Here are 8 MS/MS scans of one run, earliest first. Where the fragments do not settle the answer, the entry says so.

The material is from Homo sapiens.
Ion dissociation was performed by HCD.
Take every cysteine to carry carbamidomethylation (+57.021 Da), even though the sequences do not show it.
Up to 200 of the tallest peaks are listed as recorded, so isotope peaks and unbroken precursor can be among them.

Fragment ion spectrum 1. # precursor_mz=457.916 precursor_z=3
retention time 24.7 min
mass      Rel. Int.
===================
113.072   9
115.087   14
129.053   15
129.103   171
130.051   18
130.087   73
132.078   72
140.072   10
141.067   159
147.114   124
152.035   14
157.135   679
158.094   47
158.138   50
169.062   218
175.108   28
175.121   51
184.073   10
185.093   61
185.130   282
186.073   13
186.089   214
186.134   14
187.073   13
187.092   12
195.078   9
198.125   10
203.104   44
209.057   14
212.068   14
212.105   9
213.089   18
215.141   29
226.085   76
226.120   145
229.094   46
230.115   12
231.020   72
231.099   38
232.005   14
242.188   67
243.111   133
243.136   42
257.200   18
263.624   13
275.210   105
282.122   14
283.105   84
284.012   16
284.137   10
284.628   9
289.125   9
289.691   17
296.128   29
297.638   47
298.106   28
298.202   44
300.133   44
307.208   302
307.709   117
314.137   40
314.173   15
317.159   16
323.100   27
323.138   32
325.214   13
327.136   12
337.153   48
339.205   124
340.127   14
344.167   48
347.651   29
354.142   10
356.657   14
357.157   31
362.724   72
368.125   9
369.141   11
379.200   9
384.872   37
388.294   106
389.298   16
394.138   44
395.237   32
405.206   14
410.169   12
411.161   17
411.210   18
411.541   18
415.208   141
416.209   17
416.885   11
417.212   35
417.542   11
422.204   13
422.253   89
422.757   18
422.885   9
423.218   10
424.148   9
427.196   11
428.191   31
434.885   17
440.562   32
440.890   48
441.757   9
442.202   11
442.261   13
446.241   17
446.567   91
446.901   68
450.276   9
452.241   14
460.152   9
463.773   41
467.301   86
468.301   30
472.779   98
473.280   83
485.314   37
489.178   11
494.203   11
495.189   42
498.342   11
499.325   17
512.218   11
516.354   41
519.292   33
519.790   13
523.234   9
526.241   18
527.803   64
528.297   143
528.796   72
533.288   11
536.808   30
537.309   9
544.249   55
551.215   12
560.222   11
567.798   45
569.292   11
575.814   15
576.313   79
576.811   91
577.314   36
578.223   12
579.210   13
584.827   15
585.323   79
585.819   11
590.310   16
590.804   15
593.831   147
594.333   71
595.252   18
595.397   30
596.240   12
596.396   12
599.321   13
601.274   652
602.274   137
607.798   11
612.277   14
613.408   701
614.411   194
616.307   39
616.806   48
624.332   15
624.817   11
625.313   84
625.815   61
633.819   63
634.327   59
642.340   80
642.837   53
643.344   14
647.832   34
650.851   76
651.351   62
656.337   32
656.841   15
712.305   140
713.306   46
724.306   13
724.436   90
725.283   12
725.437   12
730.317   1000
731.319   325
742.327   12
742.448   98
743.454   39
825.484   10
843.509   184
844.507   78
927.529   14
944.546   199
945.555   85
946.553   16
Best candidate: ANNQTTEPQLKK
Confidence: 0.99
Chemical formula: C57H98N18O21
Monoisotopic mass: 1370.7154 Da
Protein's organism: Homo sapiens
Order not shown by the fragments: none
Annotation: {"129.103": "y1-H2O", "130.087": "y1-NH3", "147.114": "y1", "158.094": "a2", "169.062": "b2-NH3", "186.089": "b2", "187.092": "b2 isotope", "257.200": "y2-H2O", "275.210": "y2", "282.122": "b3-H2O", "283.105": "b3-NH3", "300.133": "b3", "307.208": "y5^2", "307.709": "y5^2 isotope", "339.205": "internal-PQL", "357.157": "internal-NNQ", "362.724": "y6-H2O^2", "388.294": "y3", "389.298": "y3 isotope", "411.161": "b4-NH3", "422.253": "y7^2", "422.757": "y7^2 isotope", "428.191": "b4", "452.241": "precursor-NH3^3", "463.773": "y8-H2O^2", "467.301": "internal-PQLK", "468.301": "internal-PQLK isotope", "472.779": "y8^2", "473.280": "y8^2 isotope", "498.342": "y4-H2O", "499.325": "y4-NH3", "512.218": "b5-NH3", "516.354": "y4", "527.803": "y9-H2O^2", "528.297": "y9-NH3^2", "528.796": "y9-NH3^2 isotope", "536.808": "y9^2", "537.309": "y9^2 isotope", "584.827": "y10-H2O^2", "593.831": "y10^2", "594.333": "y10^2 isotope", "612.277": "b6-H2O", "613.408": "y5", "614.411": "y5 isotope", "642.340": "y11-NH3^2", "642.837": "y11-NH3^2 isotope", "643.344": "y11-NH3^2 2nd isotope", "650.851": "y11^2", "651.351": "y11^2 isotope", "724.436": "y6-H2O", "725.437": "y6-H2O isotope", "742.448": "y6", "743.454": "y6 isotope", "825.484": "y7-H2O", "927.529": "y8-NH3", "944.546": "y8", "945.555": "y8 isotope", "946.553": "y8 2nd isotope"}

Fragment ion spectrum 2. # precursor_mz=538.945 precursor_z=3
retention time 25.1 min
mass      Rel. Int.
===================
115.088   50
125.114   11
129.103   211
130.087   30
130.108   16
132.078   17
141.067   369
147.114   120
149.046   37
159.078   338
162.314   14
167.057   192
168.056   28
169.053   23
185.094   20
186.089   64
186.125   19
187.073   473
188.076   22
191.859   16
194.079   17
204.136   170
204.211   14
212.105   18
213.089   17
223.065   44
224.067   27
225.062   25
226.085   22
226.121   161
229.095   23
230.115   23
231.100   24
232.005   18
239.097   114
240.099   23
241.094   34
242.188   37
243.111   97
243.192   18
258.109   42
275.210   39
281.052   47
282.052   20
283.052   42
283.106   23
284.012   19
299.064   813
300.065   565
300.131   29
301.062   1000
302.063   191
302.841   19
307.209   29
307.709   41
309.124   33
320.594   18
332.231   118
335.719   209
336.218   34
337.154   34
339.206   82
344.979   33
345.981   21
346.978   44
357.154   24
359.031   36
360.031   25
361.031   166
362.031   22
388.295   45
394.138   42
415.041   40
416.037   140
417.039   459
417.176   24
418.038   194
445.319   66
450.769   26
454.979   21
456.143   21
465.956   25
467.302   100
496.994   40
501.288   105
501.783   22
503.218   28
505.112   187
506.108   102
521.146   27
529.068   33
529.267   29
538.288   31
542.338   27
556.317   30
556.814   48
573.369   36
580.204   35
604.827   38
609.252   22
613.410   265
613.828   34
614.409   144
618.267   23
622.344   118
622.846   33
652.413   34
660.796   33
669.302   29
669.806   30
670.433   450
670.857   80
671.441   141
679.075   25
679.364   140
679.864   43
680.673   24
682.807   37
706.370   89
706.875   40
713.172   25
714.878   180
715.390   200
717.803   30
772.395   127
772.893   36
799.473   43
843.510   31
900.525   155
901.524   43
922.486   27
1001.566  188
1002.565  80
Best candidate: ADANNQTTEPQLKKG
Confidence: 0.99
Chemical formula: C66H111N21O26
Monoisotopic mass: 1613.8009 Da
Protein's organism: Homo sapiens
Order not shown by the fragments: N5-Q6, K14-G15
Annotation: {"159.078": "a2", "186.125": "y2-H2O", "187.073": "b2", "188.076": "b2 isotope", "204.136": "y2", "230.115": "a3", "258.109": "b3", "300.131": "internal-ANN", "332.231": "y3", "335.719": "y6^2", "336.218": "y6^2 isotope", "339.206": "internal-PQL", "357.154": "internal-NNQ", "445.319": "y4", "450.769": "y8^2", "467.302": "internal-PQLK", "501.288": "y9^2", "556.317": "y10-H2O^2", "556.814": "y10-NH3^2", "573.369": "y5", "613.828": "y11-NH3^2", "622.344": "y11^2", "622.846": "y11^2 isotope", "670.433": "y6", "670.857": "y12-NH3^2", "671.441": "y6 isotope", "679.364": "y12^2", "679.864": "y12^2 isotope", "706.370": "y13-NH3^2", "706.875": "y13-NH3^2 isotope", "714.878": "y13^2", "772.395": "y14^2", "772.893": "y14^2 isotope", "799.473": "y7", "900.525": "y8", "901.524": "y8 isotope", "1001.566": "y9", "1002.565": "y9 isotope"}

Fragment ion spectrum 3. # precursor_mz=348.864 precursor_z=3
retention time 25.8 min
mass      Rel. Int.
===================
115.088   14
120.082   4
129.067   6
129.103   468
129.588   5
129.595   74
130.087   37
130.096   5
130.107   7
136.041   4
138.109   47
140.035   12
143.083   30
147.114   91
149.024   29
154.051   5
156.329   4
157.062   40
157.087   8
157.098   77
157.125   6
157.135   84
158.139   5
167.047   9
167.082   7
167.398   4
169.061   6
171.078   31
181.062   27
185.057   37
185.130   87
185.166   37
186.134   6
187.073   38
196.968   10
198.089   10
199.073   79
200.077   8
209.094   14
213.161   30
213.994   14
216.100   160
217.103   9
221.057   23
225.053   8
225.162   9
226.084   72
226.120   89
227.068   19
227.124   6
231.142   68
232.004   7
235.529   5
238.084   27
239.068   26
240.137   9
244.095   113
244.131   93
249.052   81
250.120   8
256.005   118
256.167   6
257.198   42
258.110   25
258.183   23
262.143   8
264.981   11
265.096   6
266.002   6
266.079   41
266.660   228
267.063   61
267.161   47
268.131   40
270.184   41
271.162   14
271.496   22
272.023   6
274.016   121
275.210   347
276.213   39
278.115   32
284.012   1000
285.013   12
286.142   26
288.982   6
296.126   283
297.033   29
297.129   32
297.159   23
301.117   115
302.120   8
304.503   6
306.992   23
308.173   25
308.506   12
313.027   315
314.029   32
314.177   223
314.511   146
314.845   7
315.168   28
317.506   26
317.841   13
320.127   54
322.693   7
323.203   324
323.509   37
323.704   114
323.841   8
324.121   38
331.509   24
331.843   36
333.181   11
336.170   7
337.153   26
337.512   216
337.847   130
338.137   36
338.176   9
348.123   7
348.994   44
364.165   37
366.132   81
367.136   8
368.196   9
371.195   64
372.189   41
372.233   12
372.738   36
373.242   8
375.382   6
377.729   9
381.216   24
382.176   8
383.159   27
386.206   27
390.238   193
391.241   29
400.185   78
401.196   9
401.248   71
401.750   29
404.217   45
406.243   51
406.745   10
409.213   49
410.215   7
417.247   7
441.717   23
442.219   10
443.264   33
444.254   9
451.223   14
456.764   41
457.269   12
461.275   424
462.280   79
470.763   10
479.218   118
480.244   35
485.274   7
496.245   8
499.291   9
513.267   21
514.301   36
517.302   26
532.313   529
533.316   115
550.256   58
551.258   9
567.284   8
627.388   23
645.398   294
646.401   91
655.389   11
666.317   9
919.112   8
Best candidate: NEGVLAADKK
Confidence: 0.99
Chemical formula: C44H77N13O16
Monoisotopic mass: 1043.5611 Da
Protein's organism: Homo sapiens
Order not shown by the fragments: N1-E2
Annotation: {"115.088": "internal-AA-CO", "129.103": "y1-H2O", "129.595": "y2-NH3^2", "130.087": "y1-NH3", "130.096": "y2-NH3^2 isotope", "138.109": "y2^2", "143.083": "internal-AA", "147.114": "y1", "157.098": "internal-GV", "157.135": "internal-LA-CO", "158.139": "internal-LA-CO isotope", "169.061": "internal-EG-H2O", "185.130": "internal-LA", "185.166": "internal-VL-CO", "186.134": "internal-LA isotope", "187.073": "internal-EG", "213.161": "internal-VL", "216.100": "a2", "217.103": "a2 isotope", "226.084": "b2-H2O", "227.068": "b2-NH3", "231.142": "y4^2", "244.095": "b2", "244.131": "internal-DK", "256.167": "internal-LAA", "257.198": "y2-H2O", "258.110": "internal-AAD", "258.183": "y2-NH3", "266.660": "y5^2", "267.161": "y5^2 isotope", "268.131": "internal-EGV-H2O", "270.184": "internal-GVL", "275.210": "y2", "276.213": "y2 isotope", "286.142": "internal-EGV", "301.117": "b3", "302.120": "b3 isotope", "315.168": "internal-ADK", "323.203": "y6^2", "323.704": "y6^2 isotope", "371.195": "internal-LAAD", "372.189": "a4", "372.738": "y7^2", "373.242": "y7^2 isotope", "382.176": "b4-H2O", "383.159": "b4-NH3", "386.206": "internal-AADK", "390.238": "y3", "391.241": "y3 isotope", "400.185": "b4", "401.248": "y8^2", "401.750": "y8^2 isotope", "443.264": "y4-H2O", "456.764": "y9-H2O^2", "457.269": "y9-H2O^2 isotope", "461.275": "y4", "462.280": "y4 isotope", "485.274": "a5", "496.245": "b5-NH3", "513.267": "b5", "514.301": "y5-H2O", "532.313": "y5", "533.316": "y5 isotope", "567.284": "b6-NH3", "627.388": "y6-H2O", "645.398": "y6", "646.401": "y6 isotope"}

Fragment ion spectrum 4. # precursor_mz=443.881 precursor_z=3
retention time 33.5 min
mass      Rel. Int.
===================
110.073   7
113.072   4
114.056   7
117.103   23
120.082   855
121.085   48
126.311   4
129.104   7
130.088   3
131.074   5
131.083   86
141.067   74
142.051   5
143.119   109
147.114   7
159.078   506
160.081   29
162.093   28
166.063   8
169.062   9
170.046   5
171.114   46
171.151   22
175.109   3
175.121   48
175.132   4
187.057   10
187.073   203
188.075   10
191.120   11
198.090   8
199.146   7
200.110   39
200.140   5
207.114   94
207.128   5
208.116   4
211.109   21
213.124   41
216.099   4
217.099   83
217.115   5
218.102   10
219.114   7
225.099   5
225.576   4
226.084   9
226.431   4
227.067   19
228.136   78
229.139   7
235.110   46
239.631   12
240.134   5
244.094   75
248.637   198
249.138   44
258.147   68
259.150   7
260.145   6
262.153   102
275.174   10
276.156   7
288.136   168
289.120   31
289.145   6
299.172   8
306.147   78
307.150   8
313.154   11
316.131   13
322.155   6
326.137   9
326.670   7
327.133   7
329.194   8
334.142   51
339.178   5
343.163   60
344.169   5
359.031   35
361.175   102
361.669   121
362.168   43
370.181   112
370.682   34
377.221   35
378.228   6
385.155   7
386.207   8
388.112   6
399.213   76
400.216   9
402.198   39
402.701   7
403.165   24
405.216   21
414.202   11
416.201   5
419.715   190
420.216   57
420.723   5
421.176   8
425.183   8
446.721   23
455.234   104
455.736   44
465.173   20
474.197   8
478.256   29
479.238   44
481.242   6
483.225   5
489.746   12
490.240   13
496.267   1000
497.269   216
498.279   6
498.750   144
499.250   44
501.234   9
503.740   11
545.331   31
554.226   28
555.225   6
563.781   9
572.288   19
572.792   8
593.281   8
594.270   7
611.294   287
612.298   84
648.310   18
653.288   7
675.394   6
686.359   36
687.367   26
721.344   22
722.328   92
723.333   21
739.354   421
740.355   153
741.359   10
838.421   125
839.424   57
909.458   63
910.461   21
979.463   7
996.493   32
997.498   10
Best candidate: DAFSAVQDPHSR
Confidence: 0.99
Chemical formula: C56H84N18O20
Monoisotopic mass: 1328.6109 Da
Protein's organism: Homo sapiens
Order not shown by the fragments: D1-A2
Annotation: {"110.073": "imm H", "120.082": "imm F", "121.085": "imm F isotope", "143.119": "internal-AV-CO", "159.078": "a2", "160.081": "a2 isotope", "169.062": "b2-H2O", "171.114": "internal-AV", "175.121": "y1", "187.073": "b2", "188.075": "b2 isotope", "191.120": "internal-AF-CO", "200.110": "y3^2", "200.140": "internal-VQ-CO", "207.114": "internal-FS-CO", "208.116": "internal-FS-CO isotope", "216.099": "internal-QD-CO", "217.099": "internal-FS-H2O", "218.102": "internal-FS-H2O isotope", "219.114": "internal-AF", "225.099": "internal-HS", "228.136": "internal-VQ", "229.139": "internal-VQ isotope", "235.110": "internal-FS", "239.631": "y4-H2O^2", "240.134": "internal-SAV-H2O", "244.094": "internal-QD", "248.637": "y4^2", "249.138": "y4^2 isotope", "258.147": "internal-SAV", "259.150": "internal-SAV isotope", "262.153": "y2", "299.172": "internal-AVQ", "306.147": "y5^2", "316.131": "b3-H2O", "322.155": "internal-PHS", "334.142": "b3", "343.163": "internal-VQD", "344.169": "internal-VQD isotope", "361.175": "y6-H2O^2", "361.669": "y6-NH3^2", "362.168": "y6-NH3^2 isotope", "370.181": "y6^2", "370.682": "y6^2 isotope", "386.207": "internal-SAVQ", "399.213": "y3", "400.216": "y3 isotope", "403.165": "b4-H2O", "405.216": "internal-FSAV", "414.202": "internal-AVQD", "419.715": "y7^2", "420.216": "y7^2 isotope", "421.176": "b4", "446.721": "y8-NH3^2", "455.234": "y8^2", "455.736": "y8^2 isotope", "474.197": "b5-H2O", "478.256": "y4-H2O", "479.238": "y4-NH3", "489.746": "y9-H2O^2", "490.240": "y9-NH3^2", "496.267": "y4", "497.269": "y4 isotope", "498.750": "y9^2", "499.250": "y9^2 isotope", "572.288": "y10^2", "572.792": "y10^2 isotope", "593.281": "y5-H2O", "594.270": "y5-NH3", "611.294": "y5", "612.298": "y5 isotope", "721.344": "y6-H2O", "722.328": "y6-NH3", "723.333": "y6-NH3 isotope", "739.354": "y6", "740.355": "y6 isotope", "741.359": "y6 2nd isotope", "838.421": "y7", "839.424": "y7 isotope", "909.458": "y8", "910.461": "y8 isotope", "979.463": "y9-NH3", "996.493": "y9", "997.498": "y9 isotope"}

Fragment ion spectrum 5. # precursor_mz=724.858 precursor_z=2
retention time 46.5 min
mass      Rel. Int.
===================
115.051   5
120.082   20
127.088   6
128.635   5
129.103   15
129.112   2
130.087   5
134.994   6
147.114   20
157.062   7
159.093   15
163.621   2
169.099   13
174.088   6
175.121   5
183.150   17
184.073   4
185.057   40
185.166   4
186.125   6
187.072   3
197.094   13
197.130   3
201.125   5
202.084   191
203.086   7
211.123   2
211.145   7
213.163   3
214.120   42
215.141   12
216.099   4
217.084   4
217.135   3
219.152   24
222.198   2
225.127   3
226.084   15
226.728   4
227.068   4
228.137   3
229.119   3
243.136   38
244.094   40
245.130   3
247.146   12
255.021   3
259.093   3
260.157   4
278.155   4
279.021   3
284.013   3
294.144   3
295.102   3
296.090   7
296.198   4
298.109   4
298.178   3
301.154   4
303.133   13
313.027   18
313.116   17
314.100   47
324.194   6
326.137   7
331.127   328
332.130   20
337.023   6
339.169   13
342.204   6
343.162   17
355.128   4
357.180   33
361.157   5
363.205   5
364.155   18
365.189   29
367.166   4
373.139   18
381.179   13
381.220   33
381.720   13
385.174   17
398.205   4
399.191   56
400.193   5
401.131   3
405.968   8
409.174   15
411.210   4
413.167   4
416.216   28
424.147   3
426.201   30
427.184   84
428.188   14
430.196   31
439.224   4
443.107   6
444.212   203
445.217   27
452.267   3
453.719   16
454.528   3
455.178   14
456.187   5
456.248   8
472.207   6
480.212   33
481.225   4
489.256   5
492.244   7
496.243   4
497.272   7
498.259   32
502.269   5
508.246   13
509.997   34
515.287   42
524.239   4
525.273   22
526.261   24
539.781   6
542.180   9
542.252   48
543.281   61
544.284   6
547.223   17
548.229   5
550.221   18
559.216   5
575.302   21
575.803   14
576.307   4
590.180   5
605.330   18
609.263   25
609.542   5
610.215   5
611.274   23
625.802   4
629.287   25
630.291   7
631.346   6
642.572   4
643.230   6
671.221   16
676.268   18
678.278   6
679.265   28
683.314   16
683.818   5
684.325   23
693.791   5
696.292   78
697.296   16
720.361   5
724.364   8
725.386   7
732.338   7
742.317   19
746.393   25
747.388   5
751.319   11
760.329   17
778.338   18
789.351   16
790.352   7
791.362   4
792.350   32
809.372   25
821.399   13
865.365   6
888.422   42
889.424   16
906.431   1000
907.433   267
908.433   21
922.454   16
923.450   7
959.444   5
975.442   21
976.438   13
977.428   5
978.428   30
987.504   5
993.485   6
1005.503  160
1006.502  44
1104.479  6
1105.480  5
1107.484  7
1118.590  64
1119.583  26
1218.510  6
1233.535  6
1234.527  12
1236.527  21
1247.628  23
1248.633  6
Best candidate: SNELVPLSEDSMK
Confidence: 0.99
Chemical formula: C60H101N15O24S
Monoisotopic mass: 1447.6865 Da
Protein's organism: Homo sapiens
Order not shown by the fragments: S1-N2
Annotation: {"129.103": "y1-H2O", "130.087": "y1-NH3", "147.114": "y1", "174.088": "a2", "183.150": "internal-PL-CO", "184.073": "b2-H2O", "185.057": "b2-NH3", "185.166": "internal-LV-CO", "197.130": "internal-VP", "201.125": "internal-LS", "202.084": "b2", "203.086": "b2 isotope", "211.145": "internal-PL", "213.163": "internal-LV", "215.141": "internal-EL-CO", "216.099": "internal-NE-CO", "217.084": "internal-SE", "225.127": "internal-EL-H2O", "226.084": "internal-NE-H2O", "243.136": "internal-EL", "244.094": "internal-NE", "278.155": "y2", "298.178": "internal-PLS", "303.133": "a3", "313.116": "b3-H2O", "314.100": "b3-NH3", "324.194": "internal-ELV-H2O", "331.127": "b3", "332.130": "b3 isotope", "339.169": "internal-NEL-H2O", "342.204": "internal-ELV", "357.180": "internal-NEL", "365.189": "y3", "416.216": "a4", "426.201": "b4-H2O", "427.184": "b4-NH3", "428.188": "b4-NH3 isotope", "444.212": "b4", "445.217": "b4 isotope", "453.719": "y8^2", "456.248": "internal-NELV", "480.212": "y4", "515.287": "a5", "525.273": "b5-H2O", "542.252": "internal-PLSED", "543.281": "b5", "544.284": "b5 isotope", "609.263": "y5", "629.287": "internal-PLSEDS", "630.291": "internal-PLSEDS isotope", "678.278": "y6-H2O", "679.265": "y6-NH3", "696.292": "y6", "697.296": "y6 isotope", "792.350": "y7-NH3", "809.372": "y7", "888.422": "y8-H2O", "889.424": "y8-H2O isotope", "906.431": "y8", "907.433": "y8 isotope", "908.433": "y8 2nd isotope", "1005.503": "y9", "1006.502": "y9 isotope", "1118.590": "y10", "1247.628": "y11", "1248.633": "y11 isotope"}

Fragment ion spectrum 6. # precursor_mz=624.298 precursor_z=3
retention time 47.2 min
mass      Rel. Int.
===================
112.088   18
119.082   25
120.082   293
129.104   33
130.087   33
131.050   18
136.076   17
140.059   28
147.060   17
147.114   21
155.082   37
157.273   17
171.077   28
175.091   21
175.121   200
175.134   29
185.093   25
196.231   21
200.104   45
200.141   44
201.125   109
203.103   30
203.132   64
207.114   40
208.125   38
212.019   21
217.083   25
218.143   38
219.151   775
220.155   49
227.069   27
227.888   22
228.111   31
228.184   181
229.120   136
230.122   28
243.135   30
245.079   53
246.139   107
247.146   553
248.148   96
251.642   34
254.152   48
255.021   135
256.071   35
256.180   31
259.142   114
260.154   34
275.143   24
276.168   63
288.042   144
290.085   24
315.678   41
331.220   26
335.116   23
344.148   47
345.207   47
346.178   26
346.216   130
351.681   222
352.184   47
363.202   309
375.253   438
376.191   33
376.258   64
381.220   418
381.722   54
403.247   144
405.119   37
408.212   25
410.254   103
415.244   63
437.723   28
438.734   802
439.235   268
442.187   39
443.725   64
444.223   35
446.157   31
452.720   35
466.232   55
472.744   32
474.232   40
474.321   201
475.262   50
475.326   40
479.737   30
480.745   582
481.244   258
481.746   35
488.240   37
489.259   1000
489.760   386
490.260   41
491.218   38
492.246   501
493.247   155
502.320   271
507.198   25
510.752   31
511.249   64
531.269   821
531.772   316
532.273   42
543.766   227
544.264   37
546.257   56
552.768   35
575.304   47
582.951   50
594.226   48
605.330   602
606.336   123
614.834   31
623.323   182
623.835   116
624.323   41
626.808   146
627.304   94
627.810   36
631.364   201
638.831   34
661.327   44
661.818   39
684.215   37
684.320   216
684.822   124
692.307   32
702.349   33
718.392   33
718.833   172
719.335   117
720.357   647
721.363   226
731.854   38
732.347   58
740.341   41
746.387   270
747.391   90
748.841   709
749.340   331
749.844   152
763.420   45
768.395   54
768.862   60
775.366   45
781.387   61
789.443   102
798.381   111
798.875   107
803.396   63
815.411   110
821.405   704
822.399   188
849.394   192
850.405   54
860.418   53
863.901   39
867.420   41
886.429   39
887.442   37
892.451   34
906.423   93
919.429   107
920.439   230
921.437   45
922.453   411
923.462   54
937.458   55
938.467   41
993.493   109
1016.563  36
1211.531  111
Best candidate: KVFVEDCATTDLESTR
Confidence: 0.90
Chemical formula: C78H127N21O30S
Monoisotopic mass: 1869.8778 Da
Protein's organism: Homo sapiens
Order not shown by the fragments: K1-F3, V4-D6
Annotation: {"112.088": "imm R-NH3", "120.082": "imm F", "175.121": "y1", "259.142": "y2-NH3", "276.168": "y2", "344.148": "internal-VED", "346.178": "y3-NH3", "346.216": "internal-VFV", "351.681": "y6-H2O^2", "352.184": "y6-H2O^2 isotope", "363.202": "y3", "376.191": "internal-FVE", "452.720": "y8-H2O^2", "474.232": "y4-H2O", "475.262": "internal-VFVE", "488.240": "y9-H2O^2", "491.218": "internal-FVED", "492.246": "y4", "493.247": "y4 isotope", "605.330": "y5", "606.336": "y5 isotope", "702.349": "y6-H2O", "718.392": "b6", "720.357": "y6", "721.363": "y6 isotope", "748.841": "y13^2", "749.340": "y13^2 isotope", "749.844": "y13^2 2nd isotope", "798.381": "b14^2", "798.875": "b14^2 isotope", "803.396": "y7-H2O", "821.405": "y7", "922.453": "y8", "923.462": "y8 isotope", "993.493": "y9"}

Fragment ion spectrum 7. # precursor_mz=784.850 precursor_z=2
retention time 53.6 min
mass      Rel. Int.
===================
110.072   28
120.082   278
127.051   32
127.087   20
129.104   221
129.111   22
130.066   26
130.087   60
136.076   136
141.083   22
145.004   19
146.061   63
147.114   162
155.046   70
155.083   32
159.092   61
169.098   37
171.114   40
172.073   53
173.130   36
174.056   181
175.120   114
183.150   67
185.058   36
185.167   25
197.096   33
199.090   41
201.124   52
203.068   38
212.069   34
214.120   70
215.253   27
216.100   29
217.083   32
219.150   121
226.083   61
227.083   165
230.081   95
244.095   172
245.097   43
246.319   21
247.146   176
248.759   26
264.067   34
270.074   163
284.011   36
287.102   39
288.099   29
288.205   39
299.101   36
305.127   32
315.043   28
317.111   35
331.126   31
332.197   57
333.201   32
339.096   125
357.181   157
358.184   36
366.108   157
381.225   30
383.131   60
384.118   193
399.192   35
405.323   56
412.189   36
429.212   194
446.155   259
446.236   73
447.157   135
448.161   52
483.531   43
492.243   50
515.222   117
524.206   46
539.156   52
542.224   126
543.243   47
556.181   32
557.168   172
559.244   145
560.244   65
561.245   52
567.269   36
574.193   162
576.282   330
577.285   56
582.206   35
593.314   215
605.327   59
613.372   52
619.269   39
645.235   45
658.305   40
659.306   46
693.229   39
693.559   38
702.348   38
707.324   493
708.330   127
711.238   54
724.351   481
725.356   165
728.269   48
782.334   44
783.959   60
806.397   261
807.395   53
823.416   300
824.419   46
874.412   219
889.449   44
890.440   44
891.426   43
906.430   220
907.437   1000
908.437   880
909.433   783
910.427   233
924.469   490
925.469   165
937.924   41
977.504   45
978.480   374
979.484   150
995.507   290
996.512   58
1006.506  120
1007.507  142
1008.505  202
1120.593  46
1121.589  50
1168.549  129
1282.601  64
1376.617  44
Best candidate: (carb)-N(deam)DNWATVMFNGQK
Confidence: 0.65
Could also be: (carb)-NDN(deam)WATVMFNGQK (confidence 0.35)
Same sequence; the site is what is uncertain.
Protein's organism: Homo sapiens
Annotation (best match): {"120.082": "imm F", "129.104": "y1-H2O", "130.087": "y1-NH3", "147.114": "y1", "159.092": "imm W", "172.073": "internal-NG", "173.130": "internal-TV-CO", "201.124": "internal-TV", "230.081": "internal-DN", "332.197": "y3", "429.212": "y4-NH3", "446.236": "y4", "556.181": "b4-H2O", "557.168": "b4-NH3", "574.193": "b4", "576.282": "y5-NH3", "577.285": "y5-NH3 isotope", "593.314": "y5", "645.235": "b5", "707.324": "y6-NH3", "708.330": "y6-NH3 isotope", "724.351": "y6", "725.356": "y6 isotope", "728.269": "b6-H2O", "806.397": "y7-NH3", "807.395": "y7-NH3 isotope", "823.416": "y7", "824.419": "y7 isotope", "907.437": "y8-NH3", "908.437": "y8-NH3 isotope", "909.433": "y8-NH3 2nd isotope", "924.469": "y8", "925.469": "y8 isotope", "977.504": "y9-H2O", "978.480": "y9-NH3", "979.484": "y9-NH3 isotope", "995.507": "y9", "996.512": "y9 isotope"}

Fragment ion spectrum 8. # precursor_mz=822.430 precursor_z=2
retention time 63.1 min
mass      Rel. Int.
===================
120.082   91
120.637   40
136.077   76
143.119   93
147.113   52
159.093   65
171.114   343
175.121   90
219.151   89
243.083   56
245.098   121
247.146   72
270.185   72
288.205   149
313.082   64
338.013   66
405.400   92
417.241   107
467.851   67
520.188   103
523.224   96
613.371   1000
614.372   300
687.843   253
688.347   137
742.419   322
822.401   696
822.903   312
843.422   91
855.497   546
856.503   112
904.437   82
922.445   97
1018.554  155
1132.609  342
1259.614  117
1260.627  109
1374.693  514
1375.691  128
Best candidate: (ac)-LVPCNYLEPVELR
Confidence: 0.99
Chemical formula: C74H118N18O22S
Monoisotopic mass: 1642.8389 Da
Protein's organism: Homo sapiens
Order not shown by the fragments: L1-C4, P9-V10
Annotation: {"136.077": "imm Y", "175.121": "y1", "288.205": "y2", "417.241": "y3", "613.371": "y5", "614.372": "y5 isotope", "742.419": "y6", "855.497": "y7", "856.503": "y7 isotope", "1018.554": "y8", "1132.609": "y9"}